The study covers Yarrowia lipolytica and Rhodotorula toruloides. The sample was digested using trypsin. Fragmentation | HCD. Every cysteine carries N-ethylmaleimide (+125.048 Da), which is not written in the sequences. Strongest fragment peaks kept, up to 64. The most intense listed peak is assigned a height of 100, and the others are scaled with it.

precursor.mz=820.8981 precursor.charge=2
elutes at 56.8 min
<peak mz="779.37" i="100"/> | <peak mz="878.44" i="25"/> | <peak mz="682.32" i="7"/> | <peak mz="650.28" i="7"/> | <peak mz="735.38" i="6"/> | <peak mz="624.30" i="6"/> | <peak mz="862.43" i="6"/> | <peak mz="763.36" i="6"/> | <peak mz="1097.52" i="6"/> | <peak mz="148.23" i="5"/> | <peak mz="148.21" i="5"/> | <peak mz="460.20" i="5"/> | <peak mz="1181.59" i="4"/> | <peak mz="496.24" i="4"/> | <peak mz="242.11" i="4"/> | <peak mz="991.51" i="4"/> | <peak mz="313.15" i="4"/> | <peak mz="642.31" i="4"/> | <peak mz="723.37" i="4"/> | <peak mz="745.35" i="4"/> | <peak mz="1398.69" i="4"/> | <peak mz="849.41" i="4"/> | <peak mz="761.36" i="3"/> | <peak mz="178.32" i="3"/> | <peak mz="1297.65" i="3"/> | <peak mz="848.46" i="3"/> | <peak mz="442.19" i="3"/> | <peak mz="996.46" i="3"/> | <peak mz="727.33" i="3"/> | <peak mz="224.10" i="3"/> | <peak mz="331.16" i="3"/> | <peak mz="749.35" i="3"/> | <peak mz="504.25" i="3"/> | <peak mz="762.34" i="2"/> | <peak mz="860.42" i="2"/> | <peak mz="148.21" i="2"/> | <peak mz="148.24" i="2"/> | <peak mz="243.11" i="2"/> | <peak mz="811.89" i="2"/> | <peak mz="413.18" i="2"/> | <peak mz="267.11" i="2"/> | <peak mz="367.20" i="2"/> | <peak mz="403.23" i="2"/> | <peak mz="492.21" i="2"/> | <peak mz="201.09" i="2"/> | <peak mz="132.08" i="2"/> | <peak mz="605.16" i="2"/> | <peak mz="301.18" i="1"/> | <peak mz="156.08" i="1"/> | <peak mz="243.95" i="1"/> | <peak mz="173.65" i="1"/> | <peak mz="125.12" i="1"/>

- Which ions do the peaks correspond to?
  y7 (779.37), y8 (878.44), y6 (682.32), b6 (650.28), int(PPTAEQ) (624.30), b8 (862.43), b7 (763.36), b5 (460.20), y10 (1181.59), int(PPTAE) (496.24), b3-H2O (242.11), y9 (991.51), b4-H2O (313.15), b7-H2O (745.35), y7-H2O (761.36), b5-H2O (442.19), b4 (331.16), y7-NH3 (762.34), y8-H2O (860.42), prec-H2O++ (811.89), y3 (413.18), y2-NH3 (267.11), int(PPTA) (367.20), int(W[Trp->Kynurenin]IV) (403.23), int(TAEW[Trp->Kynurenin]) (492.21), int(AE) (201.09), y1 (156.08)

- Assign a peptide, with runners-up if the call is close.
  ASTAEW[Trp->Kynurenin]IVPPTAEQH - 0.90